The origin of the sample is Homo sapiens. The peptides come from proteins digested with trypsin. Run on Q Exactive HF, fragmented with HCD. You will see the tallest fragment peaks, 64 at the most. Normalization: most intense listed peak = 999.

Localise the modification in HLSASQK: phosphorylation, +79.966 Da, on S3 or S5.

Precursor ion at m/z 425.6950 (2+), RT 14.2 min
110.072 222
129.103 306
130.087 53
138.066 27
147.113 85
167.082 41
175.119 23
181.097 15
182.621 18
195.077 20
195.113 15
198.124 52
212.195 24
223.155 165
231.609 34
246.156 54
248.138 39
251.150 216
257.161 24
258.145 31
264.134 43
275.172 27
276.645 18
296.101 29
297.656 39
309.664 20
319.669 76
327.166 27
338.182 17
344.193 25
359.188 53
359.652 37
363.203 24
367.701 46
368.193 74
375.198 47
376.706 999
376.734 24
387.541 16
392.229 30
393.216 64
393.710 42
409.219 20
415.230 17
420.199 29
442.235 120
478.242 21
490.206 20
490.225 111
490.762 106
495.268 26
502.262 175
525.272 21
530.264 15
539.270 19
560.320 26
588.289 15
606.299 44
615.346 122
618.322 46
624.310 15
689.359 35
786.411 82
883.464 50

site: S5 | peptide: HLSAS[Phospho]QK. Looking at b3 at 338.182 and b4 at 409.219, the match is with S5, not with S3.

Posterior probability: 0.99
Peak identities: 110.072 -> Imm-H, 129.103 -> y1-H2O, 130.087 -> y1-NH3, 147.113 -> y1, 223.155 -> a2, 251.150 -> b2, 257.161 -> y2-H2O, 258.145 -> y2-NH3, 275.172 -> y2, 338.182 -> b3, 344.193 -> y3-H3PO4, 376.706 -> p-H3PO4++, 409.219 -> b4, 415.230 -> y4-H3PO4, 478.242 -> b5-H3PO4, 502.262 -> y5-H3PO4, 606.299 -> b6-H3PO4, 615.346 -> y6-H3PO4